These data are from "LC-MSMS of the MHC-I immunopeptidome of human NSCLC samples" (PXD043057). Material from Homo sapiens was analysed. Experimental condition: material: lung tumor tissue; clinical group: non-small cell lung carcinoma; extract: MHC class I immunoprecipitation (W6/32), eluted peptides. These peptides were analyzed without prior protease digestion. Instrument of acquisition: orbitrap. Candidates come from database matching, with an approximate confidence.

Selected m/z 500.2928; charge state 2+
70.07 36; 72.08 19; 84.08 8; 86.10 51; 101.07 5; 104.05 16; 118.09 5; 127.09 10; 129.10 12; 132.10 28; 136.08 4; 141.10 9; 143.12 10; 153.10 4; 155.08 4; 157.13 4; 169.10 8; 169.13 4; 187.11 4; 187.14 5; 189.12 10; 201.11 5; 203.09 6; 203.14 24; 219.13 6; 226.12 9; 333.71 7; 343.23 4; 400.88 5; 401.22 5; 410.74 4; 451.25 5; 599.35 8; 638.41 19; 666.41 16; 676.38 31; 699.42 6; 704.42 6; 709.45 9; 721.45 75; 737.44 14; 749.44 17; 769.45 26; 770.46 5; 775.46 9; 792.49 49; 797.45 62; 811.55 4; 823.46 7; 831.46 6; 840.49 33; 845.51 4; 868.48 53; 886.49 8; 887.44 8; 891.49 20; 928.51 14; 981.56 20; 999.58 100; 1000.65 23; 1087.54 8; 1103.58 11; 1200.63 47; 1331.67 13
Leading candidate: GPKRNLMAL
Probability: 98%
Matched intensity: 47%
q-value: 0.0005
Source protein: Synaptic vesicle membrane protein VAT-1 homolog (VAT1, Q99536)
Residues: 293-301
Taxon: Homo sapiens
Observed mass: 998.571 Da
Order taken from the database: G1-P2, K3-L6
Assignments: imm. P = 70.07, imm. K-NH3 = 84.08, imm. L/I = 86.10, imm. M = 104.05, a2 = 127.09, y1 = 132.10, b2 = 155.08, y2 = 203.14, b6^2 = 333.71, a6 = 638.41, b6 = 666.41, a7 = 769.45, b7 = 797.45, a8 = 840.49, y7 = 845.51, b8 = 868.48, prec = 999.58